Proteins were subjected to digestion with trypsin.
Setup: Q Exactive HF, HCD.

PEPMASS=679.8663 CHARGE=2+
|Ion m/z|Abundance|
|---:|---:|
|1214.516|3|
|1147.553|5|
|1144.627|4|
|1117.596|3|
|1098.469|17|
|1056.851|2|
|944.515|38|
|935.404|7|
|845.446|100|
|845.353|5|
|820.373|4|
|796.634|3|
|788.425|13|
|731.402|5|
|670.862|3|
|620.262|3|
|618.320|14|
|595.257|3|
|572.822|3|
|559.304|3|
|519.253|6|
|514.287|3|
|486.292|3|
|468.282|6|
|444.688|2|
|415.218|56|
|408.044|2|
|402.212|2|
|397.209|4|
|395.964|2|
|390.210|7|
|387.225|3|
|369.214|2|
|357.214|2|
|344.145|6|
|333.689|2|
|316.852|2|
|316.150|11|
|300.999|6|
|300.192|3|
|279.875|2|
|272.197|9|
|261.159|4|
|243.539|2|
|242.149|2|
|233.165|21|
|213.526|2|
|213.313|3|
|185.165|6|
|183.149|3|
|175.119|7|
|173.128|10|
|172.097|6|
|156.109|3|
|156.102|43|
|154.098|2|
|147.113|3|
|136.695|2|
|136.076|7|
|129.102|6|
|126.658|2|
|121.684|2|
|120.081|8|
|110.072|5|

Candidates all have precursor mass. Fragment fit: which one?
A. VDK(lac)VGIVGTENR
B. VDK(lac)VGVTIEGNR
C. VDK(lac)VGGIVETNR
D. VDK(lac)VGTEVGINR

VDK(lac)VGGIVETNR, listed as C. Matches among the b and y ions: 9 for A, 8 for B, 12 for C and 8 for D.

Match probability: 90%
Fragment ions: y(1) at 175.12; K(lac)V-CO internal at 272.20; K(lac)V internal at 300.19; DK(lac) internal at 316.15; K(lac)VG internal at 357.21; a(3) at 387.23; y(3) at 390.21; b(3)-H2O at 397.21; b(3) at 415.22; a(4) at 486.29; b(4) at 514.29; y(4) at 519.25; y(10)^2 at 572.82; y(5) at 618.32; precursor-H2O^2 at 670.86; y(6) at 731.40; y(7) at 788.43; y(8) at 845.45; y(9) at 944.52; y(10) at 1144.63